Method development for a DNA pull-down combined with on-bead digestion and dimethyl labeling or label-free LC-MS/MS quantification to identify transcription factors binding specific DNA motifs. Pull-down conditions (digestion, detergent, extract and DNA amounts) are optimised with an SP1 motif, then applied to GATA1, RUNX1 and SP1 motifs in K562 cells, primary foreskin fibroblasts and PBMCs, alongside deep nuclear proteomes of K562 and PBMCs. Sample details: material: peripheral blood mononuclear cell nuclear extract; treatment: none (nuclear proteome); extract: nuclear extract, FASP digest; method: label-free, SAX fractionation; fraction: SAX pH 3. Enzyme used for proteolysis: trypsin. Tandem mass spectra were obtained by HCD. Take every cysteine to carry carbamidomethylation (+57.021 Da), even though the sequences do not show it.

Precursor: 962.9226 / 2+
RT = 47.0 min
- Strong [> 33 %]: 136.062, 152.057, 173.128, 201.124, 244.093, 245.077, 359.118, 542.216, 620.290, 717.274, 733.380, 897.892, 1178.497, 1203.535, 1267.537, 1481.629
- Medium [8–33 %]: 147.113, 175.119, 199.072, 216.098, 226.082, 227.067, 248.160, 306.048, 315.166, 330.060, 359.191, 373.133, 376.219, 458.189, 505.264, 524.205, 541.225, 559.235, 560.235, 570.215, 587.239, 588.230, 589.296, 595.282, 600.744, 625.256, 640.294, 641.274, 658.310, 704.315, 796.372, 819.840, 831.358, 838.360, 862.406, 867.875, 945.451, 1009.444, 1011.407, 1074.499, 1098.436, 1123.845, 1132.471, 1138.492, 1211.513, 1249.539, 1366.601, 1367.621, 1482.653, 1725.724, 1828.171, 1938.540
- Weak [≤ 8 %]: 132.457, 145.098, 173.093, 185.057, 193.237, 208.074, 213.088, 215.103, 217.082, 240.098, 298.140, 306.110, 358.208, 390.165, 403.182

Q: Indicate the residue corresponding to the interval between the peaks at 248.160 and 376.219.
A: The match is glutamine (Q): gap 128.059, residue mass 128.059.

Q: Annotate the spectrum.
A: y1 147.113; y2 248.160; y3 376.219; y4 505.264; y5 620.290; y6 733.380; y7 862.406; y8 1009.444; y9 1138.492; y10 1267.537; y11 1366.601; y12 1481.629; b2 201.124; b3 315.166; b5 559.235; b6 658.310; y3-H2O 358.208; y3-NH3 359.191; y8-CH4SO 945.451; y9-CH4SO 1074.499; y10-CH4SO 1203.535; b3-NH3 298.140; b5-H2O 541.225; b6-H2O 640.294; b6-NH3 641.274; a2 173.128; internal DV 215.103; internal NE-CO 216.098; internal ED-CO 217.082; internal NE-H2O 226.082; internal ED-H2O 227.067; internal NE 244.093; internal ED 245.077; internal NED 359.118; internal DEQ 373.133; internal VNED 458.189

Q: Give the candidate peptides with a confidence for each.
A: TVNEDVEEM[Oxidation]EIDEQTK (confident)

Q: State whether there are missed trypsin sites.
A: None.

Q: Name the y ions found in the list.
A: y1, y2, y3, y4, y5, y6, y7, y8, y9, y10, y11 and y12.